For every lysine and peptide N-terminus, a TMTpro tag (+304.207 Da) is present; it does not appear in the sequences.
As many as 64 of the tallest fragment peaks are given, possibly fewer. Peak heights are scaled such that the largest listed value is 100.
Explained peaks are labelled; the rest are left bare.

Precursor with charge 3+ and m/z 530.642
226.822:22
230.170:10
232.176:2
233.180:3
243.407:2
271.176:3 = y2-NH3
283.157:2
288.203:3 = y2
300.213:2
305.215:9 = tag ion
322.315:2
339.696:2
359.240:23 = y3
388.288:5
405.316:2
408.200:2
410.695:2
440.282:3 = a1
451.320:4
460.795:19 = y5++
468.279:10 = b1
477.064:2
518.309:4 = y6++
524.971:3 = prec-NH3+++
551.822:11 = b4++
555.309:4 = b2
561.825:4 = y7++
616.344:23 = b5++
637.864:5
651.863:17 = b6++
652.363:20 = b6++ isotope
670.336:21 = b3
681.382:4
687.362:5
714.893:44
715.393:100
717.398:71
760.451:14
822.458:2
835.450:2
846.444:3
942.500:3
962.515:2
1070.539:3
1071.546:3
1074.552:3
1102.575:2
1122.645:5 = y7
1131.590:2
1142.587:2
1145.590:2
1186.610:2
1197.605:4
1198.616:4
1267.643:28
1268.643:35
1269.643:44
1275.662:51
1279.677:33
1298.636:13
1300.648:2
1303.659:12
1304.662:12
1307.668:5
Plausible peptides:
1. YSDKEALR 0.99
Modified residues: only the fixed ones | Molecular formula: C58[13C]14H118N14[15N]4O21 | Theoretical neutral mass: 1588.9070 Da | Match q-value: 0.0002

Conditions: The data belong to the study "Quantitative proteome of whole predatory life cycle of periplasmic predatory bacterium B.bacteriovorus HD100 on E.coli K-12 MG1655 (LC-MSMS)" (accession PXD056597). Derived from Bdellovibrio bacteriovorus HD100. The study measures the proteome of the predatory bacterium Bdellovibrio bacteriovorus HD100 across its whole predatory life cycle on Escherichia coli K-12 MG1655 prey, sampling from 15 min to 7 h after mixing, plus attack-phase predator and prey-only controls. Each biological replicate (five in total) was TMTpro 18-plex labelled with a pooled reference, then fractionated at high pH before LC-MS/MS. Sample conditions: strain: HD100 and K-12 MG1655; material: cell pellet; genotype: wild type; medium: Ca/HEPES buffer. Digestion enzyme: trypsin. Data were collected on Orbitrap Fusion Lumos.